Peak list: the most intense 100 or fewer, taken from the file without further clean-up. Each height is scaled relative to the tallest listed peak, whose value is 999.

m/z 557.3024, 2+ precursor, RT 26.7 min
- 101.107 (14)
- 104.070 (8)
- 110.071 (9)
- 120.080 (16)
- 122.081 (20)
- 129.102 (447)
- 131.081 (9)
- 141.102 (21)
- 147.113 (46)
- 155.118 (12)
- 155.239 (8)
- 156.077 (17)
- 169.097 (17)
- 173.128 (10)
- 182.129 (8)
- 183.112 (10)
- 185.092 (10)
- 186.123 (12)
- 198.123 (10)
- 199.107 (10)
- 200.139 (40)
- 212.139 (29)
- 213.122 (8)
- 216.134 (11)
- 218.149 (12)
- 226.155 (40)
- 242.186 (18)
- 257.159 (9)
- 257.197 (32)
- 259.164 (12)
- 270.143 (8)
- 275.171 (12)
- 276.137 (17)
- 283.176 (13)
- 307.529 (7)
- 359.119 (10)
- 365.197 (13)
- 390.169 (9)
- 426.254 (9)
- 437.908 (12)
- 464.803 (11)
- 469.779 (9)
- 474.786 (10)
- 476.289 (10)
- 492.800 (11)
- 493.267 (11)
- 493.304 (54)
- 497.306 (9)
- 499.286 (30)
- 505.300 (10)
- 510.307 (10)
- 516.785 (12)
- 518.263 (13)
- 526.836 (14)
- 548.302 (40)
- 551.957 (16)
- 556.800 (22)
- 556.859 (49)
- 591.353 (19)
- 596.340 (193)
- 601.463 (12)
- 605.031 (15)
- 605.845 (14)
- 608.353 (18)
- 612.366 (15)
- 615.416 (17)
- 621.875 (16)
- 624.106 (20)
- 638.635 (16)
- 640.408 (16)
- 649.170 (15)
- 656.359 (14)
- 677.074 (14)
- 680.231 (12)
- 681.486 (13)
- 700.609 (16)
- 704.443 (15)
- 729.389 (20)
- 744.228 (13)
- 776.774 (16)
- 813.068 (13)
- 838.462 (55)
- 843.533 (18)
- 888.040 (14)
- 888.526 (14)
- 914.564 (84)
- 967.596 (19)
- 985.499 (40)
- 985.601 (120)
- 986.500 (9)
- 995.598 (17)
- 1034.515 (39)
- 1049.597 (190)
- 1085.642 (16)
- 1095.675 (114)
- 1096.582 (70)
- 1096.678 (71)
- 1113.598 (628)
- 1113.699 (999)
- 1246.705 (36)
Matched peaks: 147.113 (y1), 218.149 (y2), 499.286 (y5), 596.340 (y6), 838.462 (y8), 985.499 (y9), 276.137 (b2), 518.263 (b4), 129.102 (y1-H2O), 200.139 (y2-H2O), 212.139 (b2-CH4SO), 101.107 (a1), 1113.598 (prec), 986.500 (y9 iso1)
Leading candidate: KM[+15.9949]LEPPPSAK (strong)
Chemical formula: C49H84N12O15S
Share of listed intensity explained: 35%
Protein match: Kinesin-like protein KIF20A (KIF20A, O95235)
Organism: Homo sapiens
Neutral mass: 1112.590 Da
Order not fixed by the main ion series: L3-E4, P6-S8

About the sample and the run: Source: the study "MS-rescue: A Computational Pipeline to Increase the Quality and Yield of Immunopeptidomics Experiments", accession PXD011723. The specimen is from Homo sapiens. Digestion enzyme: none used. These spectra were measured on Orbitrap Fusion Lumos.